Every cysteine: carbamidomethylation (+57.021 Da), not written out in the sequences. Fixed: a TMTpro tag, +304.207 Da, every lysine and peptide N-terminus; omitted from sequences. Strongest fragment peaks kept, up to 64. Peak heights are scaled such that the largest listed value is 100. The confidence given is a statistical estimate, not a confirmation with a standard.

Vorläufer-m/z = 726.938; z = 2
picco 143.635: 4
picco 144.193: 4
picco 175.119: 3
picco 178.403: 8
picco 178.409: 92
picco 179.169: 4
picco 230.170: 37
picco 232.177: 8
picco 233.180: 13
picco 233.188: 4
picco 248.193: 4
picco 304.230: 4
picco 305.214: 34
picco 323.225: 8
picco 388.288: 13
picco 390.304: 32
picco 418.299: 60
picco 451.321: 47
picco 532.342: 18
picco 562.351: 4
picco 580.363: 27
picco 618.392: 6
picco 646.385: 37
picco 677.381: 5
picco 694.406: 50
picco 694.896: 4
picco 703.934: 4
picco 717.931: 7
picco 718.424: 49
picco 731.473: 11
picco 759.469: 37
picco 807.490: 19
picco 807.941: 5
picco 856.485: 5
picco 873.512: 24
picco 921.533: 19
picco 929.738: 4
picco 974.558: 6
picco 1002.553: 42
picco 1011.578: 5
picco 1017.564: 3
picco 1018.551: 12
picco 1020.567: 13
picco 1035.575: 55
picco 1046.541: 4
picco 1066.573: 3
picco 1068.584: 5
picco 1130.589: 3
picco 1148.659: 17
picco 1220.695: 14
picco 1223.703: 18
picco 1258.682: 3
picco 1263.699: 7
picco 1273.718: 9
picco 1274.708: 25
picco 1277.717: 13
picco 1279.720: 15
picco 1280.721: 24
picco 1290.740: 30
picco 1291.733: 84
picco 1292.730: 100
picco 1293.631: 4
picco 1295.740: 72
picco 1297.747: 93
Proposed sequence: INNQVEK (good, 95%)
Formula: C51[13C]14H111N13[15N]4O19; Theoretical neutral mass: 1451.8593 Da; Backbone bonds with an ion: 5 of 6; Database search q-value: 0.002; Residues the ladder does not order: Q4-V5
Annotated peaks:
picco 143.635: 4 [?]
picco 144.193: 4 [?]
picco 175.119: 3 [?]
picco 178.403: 8 [?]
picco 178.409: 92 [?]
picco 179.169: 4 [?]
picco 230.170: 37 [?]
picco 232.177: 8 [?]
picco 233.180: 13 [?]
picco 233.188: 4 [?]
picco 248.193: 4 [?]
picco 304.230: 4 [?]
picco 305.214: 34 [intact tag]
picco 323.225: 8 [?]
picco 388.288: 13 [?]
picco 390.304: 32 [a1]
picco 418.299: 60 [b1]
picco 451.321: 47 [y1]
picco 532.342: 18 [b2]
picco 562.351: 4 [y2-H2O]
picco 580.363: 27 [y2]
picco 618.392: 6 [a3]
picco 646.385: 37 [b3]
picco 677.381: 5 [?]
picco 694.406: 50 [?]
picco 694.896: 4 [?]
picco 703.934: 4 [?]
picco 717.931: 7 [p-H2O²⁺]
picco 718.424: 49 [p-NH3²⁺]
picco 731.473: 11 [?]
picco 759.469: 37 [?]
picco 807.490: 19 [y4]
picco 807.941: 5 [?]
picco 856.485: 5 [b5-NH3]
picco 873.512: 24 [b5]
picco 921.533: 19 [y5]
picco 929.738: 4 [?]
picco 974.558: 6 [a6]
picco 1002.553: 42 [b6]
picco 1011.578: 5 [?]
picco 1017.564: 3 [y6-H2O]
picco 1018.551: 12 [y6-NH3]
picco 1020.567: 13 [?]
picco 1035.575: 55 [y6]
picco 1046.541: 4 [?]
picco 1066.573: 3 [?]
picco 1068.584: 5 [?]
picco 1130.589: 3 [?]
picco 1148.659: 17 [?]
picco 1220.695: 14 [?]
picco 1223.703: 18 [?]
picco 1258.682: 3 [?]
picco 1263.699: 7 [?]
picco 1273.718: 9 [?]
picco 1274.708: 25 [?]
picco 1277.717: 13 [?]
picco 1279.720: 15 [?]
picco 1280.721: 24 [?]
picco 1290.740: 30 [?]
picco 1291.733: 84 [?]
picco 1292.730: 100 [?]
picco 1293.631: 4 [?]
picco 1295.740: 72 [?]
picco 1297.747: 93 [?]

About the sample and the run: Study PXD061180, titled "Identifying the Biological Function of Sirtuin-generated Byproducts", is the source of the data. The sample analysed here came from Homo sapiens. Recorded for this sample: strain: HCT116; material: cell lysate; extract: soluble fraction after 48-58 °C heat gradient; multiplexed treatments: water control, O-acetyl-ADP-ribose, ADP-ribose, nicotinamide, NAD, AMP (1 mM each). Proteins were digested with trypsin. Instrument and fragmentation method: Orbitrap Fusion Lumos, HCD.